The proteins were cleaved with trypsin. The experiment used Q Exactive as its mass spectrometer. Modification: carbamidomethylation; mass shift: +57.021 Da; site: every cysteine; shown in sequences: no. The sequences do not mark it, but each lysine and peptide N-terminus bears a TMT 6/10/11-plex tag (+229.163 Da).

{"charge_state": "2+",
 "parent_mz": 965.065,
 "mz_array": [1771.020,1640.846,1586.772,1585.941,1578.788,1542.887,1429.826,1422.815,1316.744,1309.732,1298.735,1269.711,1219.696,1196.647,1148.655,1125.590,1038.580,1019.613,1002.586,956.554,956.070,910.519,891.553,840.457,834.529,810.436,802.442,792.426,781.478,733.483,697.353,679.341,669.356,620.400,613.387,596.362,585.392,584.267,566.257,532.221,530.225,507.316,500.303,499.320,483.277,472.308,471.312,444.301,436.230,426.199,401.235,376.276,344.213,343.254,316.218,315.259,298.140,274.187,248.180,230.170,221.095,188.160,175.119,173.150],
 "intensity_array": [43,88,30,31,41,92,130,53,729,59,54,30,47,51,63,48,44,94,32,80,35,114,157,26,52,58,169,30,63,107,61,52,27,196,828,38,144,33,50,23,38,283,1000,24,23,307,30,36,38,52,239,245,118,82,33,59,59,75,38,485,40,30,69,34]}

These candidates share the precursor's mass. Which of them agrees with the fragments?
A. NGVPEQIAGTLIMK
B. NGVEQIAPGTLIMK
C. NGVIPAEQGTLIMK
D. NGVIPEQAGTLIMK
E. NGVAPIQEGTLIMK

Candidate C, NGVIPAEQGTLIMK. b and y ions matched to peaks: 15 for A, 15 for B, 21 for C, 18 for D and 17 for E.

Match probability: 99%
Peak identities:
376.276	y1
507.316	y2
620.400	y3
733.483	y4
834.529	y5
891.553	y6
1019.613	y7
1148.655	y8
1219.696	y9
1316.744	y10
1429.826	y11
344.213	b1
401.235	b2
500.303	b3
613.387	b4
781.478	b6
910.519	b7
1038.580	b8
1196.647	b10
1309.732	b11
1422.815	b12
1002.586	y7-NH3
1298.735	y10-H2O
483.277	b3-NH3
596.362	b4-NH3
316.218	a1
472.308	a3
585.392	a4
956.554	precursor-NH3++
298.140	PAE internal
426.199	PAEQ internal
584.267	PAEQGT internal
230.170	cleaved tag